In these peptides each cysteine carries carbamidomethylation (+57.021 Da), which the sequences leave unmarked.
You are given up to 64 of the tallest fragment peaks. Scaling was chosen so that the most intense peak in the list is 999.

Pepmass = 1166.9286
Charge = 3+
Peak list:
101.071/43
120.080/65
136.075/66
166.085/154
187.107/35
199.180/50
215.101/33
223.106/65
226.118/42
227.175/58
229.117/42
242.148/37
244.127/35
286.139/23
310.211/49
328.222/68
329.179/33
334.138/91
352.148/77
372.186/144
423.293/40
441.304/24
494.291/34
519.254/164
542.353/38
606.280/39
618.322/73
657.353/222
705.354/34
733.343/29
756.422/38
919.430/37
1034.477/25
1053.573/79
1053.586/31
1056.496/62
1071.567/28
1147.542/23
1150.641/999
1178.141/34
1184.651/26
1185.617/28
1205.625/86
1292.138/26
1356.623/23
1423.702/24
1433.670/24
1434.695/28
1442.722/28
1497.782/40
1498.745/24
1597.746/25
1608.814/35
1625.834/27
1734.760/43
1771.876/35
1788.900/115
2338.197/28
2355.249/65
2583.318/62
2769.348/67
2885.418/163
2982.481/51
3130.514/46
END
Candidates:
1. IITITGTQDQIQNAQYLLQNSVKQYADVEGF, probability 0.90
Elemental formula: C155H244N40O52
Calculated monoisotopic mass: 3497.7678 Da
Precursor mass error: -1.1 ppm
Matched intensity: 30%
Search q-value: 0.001
Observed mass: 3497.764 Da
Residues the ladder does not order: G6-Q10, Q12-A14, L17-Q19, N20-V22, K23-V28
Peak assignments:
immonium Q: 101.071
immonium F: 120.080
immonium Y: 136.075
y(1): 166.085
a(2): 199.180
y(2): 223.106
b(2): 227.175
int. ADV: 286.139
b(3)-H2O: 310.211
b(3): 328.222
y(3)-H2O: 334.138
y(3): 352.148
b(4)-H2O: 423.293
b(4): 441.304
b(5): 542.353
y(9): 1056.496
b(10): 1071.567
b(11): 1184.651
y(12): 1356.623
b(14): 1497.782
b(15)-NH3: 1608.814
b(15): 1625.834
b(16)-NH3: 1771.876
b(16): 1788.900

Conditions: Organisms in this study: Homo sapiens and Mus musculus. The study asks how polyglutamine-expanded huntingtin disrupts translation, leading to ribosome pausing, collisions and eIF5A depletion in Huntington's disease models. Proteomics was done on isolated polysomes, including RNase-digested polysomes, and on detergent-resistant aggregate fractions from HD mouse brain and cultured cells. Conditions of this sample: method: HCD, Orbitrap MS/MS peak list (MaxQuant). The sample was digested using trypsin. Multiply charged fragments may be listed at their singly charged m/z, since the data were charge-deconvoluted.